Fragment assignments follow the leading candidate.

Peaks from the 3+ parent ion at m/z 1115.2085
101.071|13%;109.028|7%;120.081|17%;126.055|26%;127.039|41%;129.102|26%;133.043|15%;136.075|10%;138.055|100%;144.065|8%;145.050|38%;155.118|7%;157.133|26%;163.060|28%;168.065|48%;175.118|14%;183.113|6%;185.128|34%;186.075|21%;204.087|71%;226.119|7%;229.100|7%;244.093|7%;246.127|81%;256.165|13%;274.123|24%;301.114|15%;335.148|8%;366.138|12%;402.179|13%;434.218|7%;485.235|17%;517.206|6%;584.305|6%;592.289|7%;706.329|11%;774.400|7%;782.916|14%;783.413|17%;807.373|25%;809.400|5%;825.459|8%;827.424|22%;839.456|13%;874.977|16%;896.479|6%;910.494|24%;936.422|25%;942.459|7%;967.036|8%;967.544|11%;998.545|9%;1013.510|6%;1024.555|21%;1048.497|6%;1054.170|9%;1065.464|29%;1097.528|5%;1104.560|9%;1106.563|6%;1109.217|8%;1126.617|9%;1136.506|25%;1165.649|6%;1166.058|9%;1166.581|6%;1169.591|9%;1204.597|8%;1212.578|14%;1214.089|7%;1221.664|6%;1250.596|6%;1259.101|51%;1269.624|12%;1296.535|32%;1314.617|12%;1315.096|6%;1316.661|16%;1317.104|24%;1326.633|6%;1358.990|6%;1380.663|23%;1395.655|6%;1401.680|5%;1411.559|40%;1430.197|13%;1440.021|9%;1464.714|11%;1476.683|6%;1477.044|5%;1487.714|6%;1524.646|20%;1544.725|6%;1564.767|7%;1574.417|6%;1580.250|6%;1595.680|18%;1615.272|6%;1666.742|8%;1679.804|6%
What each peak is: y(1) +R at 175.118, y(2) +C(+57.02) at 335.148, y(3) +V at 434.218, y(5) +SA at 592.289, y(6) +N at 706.329, y(7) +T at 807.373, y(8) +E at 936.422, y(9) +E at 1065.464, y(10) +A at 1136.506, y(11) +C(+57.02) at 1296.535, y(12) +D at 1411.559, y(13) +L at 1524.646, y(14) +A at 1595.680, y(21)^2 at 1166.058, y(22)^2 +W at 1259.101, y(24)^2 +KD at 1380.663, y(25)^2 +V at 1430.197, y(26)^2 +D at 1487.714, y(27)^2 +N at 1544.725, y(28)^2 +A at 1580.250, b(2) +AL at 185.128, b(3) +A at 256.165, b(5) +ND at 485.235, b(6) +V at 584.305, b(8) +KD at 827.424, b(9) +W at 1013.510, b(14)^2 at 782.916, b(15)^2 +L at 839.456, b(16)^2 +A at 874.977, b(17)^2 +A at 910.494, b(18)^2 +L at 967.036, b(19)^2 +D at 1024.555, b(20)^2 +C(+57.02) at 1104.560, b(22)^2 +AE at 1204.597, y(22)-17^2 at 1250.596, b(14)-17^2 at 774.400, a(2) at 157.133, prec-18^3 at 1109.217, AND internal at 301.114, Imm-C(cam) at 133.043, b(14)^2 13C at 783.413, b(18)^2 13C at 967.544
Best hit: ALANDVKDWRPALNLAALDC(+57.02)AEETNSAVC(+57.02)R (99%)
PTMs: carbamidomethylation on C20 and carbamidomethylation on C29
Chemical formula: C140H227N43O48S2
Precursor error: -1.4 ppm
Cleavages seen: 22 of 29
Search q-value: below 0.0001
Residues whose order the peaks leave open: A1-L2, K7-D8, R10-N14, S26-A27

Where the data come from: Protease used: trypsin. MS/MS acquired on Orbitrap Exploris 480.